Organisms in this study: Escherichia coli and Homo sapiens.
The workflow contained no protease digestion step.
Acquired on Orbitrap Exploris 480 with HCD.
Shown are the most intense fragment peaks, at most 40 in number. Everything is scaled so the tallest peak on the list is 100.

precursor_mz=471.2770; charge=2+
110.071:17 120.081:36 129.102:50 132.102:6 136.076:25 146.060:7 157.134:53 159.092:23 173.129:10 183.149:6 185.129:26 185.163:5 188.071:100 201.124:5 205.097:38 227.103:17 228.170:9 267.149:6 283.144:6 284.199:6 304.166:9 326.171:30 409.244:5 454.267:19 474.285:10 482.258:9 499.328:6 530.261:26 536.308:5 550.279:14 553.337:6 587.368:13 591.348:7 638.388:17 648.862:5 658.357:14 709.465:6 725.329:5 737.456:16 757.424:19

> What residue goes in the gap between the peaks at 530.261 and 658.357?
The residue matching the gap of 128.096 is lysine (K), residue mass 128.095.

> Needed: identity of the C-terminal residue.
Tryptophan (W)

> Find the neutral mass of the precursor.
Neutral mass = 2 × (m/z − 1.00728) = 940.539 Da.

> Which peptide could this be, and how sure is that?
{"ALVKPEVW": "99%"}

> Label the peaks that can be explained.
157.134: a2; 159.092: immonium W; 185.129: b2; 205.097: y1; 284.199: b3; 304.166: y2; 326.171: int(PEV); 454.267: int(VKPE); 530.261: y4; 638.388: b6; 658.357: y5; 709.465: a7; 737.456: b7; 757.424: y6

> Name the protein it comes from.
Proteasome activator complex subunit 2 (PSME2, Q9UL46, Homo sapiens), residues 105 to 112.

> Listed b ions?
b2, b3, b6 and b7.

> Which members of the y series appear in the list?
y1, y2, y4, y5 and y6.